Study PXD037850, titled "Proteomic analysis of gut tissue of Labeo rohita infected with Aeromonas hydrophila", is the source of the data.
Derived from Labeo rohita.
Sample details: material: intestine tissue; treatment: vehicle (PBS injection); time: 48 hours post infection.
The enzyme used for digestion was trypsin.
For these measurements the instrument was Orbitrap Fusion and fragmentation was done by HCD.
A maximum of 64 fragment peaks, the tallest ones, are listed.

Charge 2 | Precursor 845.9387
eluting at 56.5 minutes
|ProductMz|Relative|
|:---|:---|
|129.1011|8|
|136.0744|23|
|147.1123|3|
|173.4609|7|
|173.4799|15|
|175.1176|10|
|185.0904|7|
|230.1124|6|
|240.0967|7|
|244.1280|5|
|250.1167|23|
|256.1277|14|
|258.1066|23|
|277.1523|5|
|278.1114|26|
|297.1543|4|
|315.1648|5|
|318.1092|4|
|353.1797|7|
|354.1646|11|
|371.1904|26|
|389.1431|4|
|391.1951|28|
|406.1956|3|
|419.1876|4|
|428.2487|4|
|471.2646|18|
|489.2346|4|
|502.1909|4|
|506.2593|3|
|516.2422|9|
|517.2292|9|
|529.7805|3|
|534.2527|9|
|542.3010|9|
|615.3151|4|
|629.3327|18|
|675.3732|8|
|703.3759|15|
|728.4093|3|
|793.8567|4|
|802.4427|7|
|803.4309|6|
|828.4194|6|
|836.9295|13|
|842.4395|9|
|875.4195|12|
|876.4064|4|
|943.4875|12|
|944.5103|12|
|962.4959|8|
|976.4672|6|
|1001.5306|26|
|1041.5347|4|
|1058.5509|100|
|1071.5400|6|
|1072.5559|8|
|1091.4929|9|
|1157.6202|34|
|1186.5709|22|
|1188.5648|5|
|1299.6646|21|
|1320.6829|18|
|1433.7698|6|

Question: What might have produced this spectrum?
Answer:
- QELYVGPTQTSVNVR (99%)

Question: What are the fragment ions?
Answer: 136.0744 imm Y | 175.1176 y1 | 230.1124 a2 | 240.0967 b2-H2O | 256.1277 int GPT | 258.1066 b2 | 277.1523 int LY | 353.1797 b3-H2O | 354.1646 b3-NH3 | 371.1904 b3 | 406.1956 int ELY | 506.2593 a4 | 516.2422 b4-H2O | 517.2292 b4-NH3 | 529.7805 y10(2+) | 534.2527 b4 | 615.3151 b5-H2O | 675.3732 y6 | 803.4309 y7 | 836.9295 parent-H2O(2+) | 1001.5306 y9 | 1041.5347 y10-NH3 | 1058.5509 y10 | 1157.6202 y11 | 1186.5709 b11-H2O | 1320.6829 y12 | 1433.7698 y13
Likely co-fragmented peptide: NYILDQTNVSAPAQR/2 at m/z 845.44, with 278.1114 b2 | 391.1951 b3 | 471.2646 y4 | 542.3010 y5 | 629.3327 y6 | 842.4395 y8 | 943.4875 y9 | 1071.5400 y10 | 1299.6646 y12